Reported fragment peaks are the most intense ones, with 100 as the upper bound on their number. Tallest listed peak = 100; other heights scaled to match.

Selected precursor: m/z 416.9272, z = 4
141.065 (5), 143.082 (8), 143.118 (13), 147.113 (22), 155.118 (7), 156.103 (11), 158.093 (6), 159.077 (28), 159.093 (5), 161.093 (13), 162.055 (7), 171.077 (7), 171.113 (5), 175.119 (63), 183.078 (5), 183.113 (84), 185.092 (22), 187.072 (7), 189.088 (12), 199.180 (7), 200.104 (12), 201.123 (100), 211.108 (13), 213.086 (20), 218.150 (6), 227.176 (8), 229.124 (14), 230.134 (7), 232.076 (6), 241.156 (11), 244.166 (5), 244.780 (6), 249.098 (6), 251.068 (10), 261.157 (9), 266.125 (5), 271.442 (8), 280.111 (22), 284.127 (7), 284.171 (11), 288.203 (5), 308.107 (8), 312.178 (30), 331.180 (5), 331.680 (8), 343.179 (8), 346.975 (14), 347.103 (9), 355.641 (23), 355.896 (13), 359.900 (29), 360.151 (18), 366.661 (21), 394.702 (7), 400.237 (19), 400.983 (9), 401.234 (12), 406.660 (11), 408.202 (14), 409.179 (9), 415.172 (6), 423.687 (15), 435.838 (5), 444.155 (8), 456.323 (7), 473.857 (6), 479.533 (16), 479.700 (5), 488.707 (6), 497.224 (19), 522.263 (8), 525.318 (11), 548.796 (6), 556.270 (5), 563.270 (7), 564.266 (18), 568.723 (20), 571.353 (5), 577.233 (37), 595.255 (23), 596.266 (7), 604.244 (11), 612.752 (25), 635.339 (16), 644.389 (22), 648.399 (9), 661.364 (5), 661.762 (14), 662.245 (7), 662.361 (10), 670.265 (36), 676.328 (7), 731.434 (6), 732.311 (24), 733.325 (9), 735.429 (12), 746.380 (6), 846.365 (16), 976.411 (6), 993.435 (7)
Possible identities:
#1 EVPDAC[Carbamidomethyl]FNHN[Ammonia-loss]GEHR (medium)
Measured neutral mass: 1663.680 Da
Matched peaks:
- 175.119: y1
- 312.178: y2
- 595.255: y5
- 732.311: y6
- 366.661: y6(2+)
- 244.780: y6(3+)
- 846.365: y7
- 423.687: y7(2+)
- 993.435: y8
- 497.224: y8(2+)
- 577.233: y9(2+)
- 670.265: y11(2+)
- 479.533: y12(3+)
- 359.900: y12(4+)
- 612.752: b11(2+)
- 158.093: y1-NH3
- 415.172: y7-NH3(2+)
- 976.411: y8-NH3
- 488.707: y8-NH3(2+)
- 568.723: y9-NH3(2+)
- 604.244: y10-NH3(2+)
- 661.762: y11-NH3(2+)
- 211.108: b2-H2O
- 201.123: a2
- 284.127: internal PDA
- 347.103: internal DAC[Carbamidomethyl]
- 444.155: internal PDAC[Carbamidomethyl]
- 360.151: y12(4+) isotope

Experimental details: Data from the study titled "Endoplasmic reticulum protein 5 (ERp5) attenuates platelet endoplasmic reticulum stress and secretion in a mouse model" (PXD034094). Sample: Mus musculus. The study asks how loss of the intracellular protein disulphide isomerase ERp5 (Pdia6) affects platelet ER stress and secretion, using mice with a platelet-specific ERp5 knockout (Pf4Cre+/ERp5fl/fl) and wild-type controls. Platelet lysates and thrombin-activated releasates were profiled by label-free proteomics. Sample conditions: genotype: wild type; material: platelet releasate; treatment: thrombin 0.5 U/ml; time: 5 min; sex: male. Proteins were proteolysed with trypsin. Instrument: Q Exactive HF; fragmentation: HCD.